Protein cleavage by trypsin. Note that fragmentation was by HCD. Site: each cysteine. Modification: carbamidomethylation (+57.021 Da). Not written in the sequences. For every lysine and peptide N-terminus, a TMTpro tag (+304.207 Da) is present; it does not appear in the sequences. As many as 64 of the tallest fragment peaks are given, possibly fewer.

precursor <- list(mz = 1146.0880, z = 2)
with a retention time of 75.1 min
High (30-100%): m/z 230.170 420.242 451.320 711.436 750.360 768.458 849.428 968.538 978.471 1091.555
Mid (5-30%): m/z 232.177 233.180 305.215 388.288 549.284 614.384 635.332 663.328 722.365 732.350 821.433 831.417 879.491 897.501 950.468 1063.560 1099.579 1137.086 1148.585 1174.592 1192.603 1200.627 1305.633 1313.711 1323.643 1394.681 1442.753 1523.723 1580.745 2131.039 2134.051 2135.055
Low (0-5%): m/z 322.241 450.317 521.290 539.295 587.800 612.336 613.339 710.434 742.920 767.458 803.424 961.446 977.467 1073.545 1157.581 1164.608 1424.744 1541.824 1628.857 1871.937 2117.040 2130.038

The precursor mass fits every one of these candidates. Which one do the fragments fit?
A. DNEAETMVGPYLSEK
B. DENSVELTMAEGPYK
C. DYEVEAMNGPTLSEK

DENSVELTMAEGPYK, listed as B.

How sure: secure, 99%
Marked peaks:
m/z 768.458: y4
m/z 978.471: b6
m/z 451.320: y1
m/z 711.436: y3
m/z 420.242: b1
m/z 1091.555: b7
m/z 750.360: b4
m/z 968.538: y6
m/z 849.428: b5
m/z 897.501: y5
m/z 1192.603: b8
m/z 1200.627: y8
m/z 1099.579: y7
m/z 663.328: b3
m/z 1174.592: b8-H2O
m/z 549.284: b2
m/z 305.215: cleaved tag
m/z 1394.681: b10
m/z 1523.723: b11
m/z 821.433: a5
m/z 831.417: b5-H2O
m/z 1313.711: y9
m/z 1323.643: b9
m/z 1442.753: y10
m/z 1305.633: b9-H2O
m/z 879.491: y5-H2O
m/z 722.365: a4
m/z 1137.086: precursor-H2O++
m/z 732.350: b4-H2O
m/z 1580.745: b12
m/z 614.384: y2
m/z 1063.560: a7
m/z 635.332: a3
m/z 521.290: a2
m/z 961.446: b6-NH3
m/z 1541.824: y11
m/z 1628.857: y12
m/z 1424.744: y10-H2O
m/z 1164.608: a8
m/z 1871.937: y14
m/z 1073.545: b7-H2O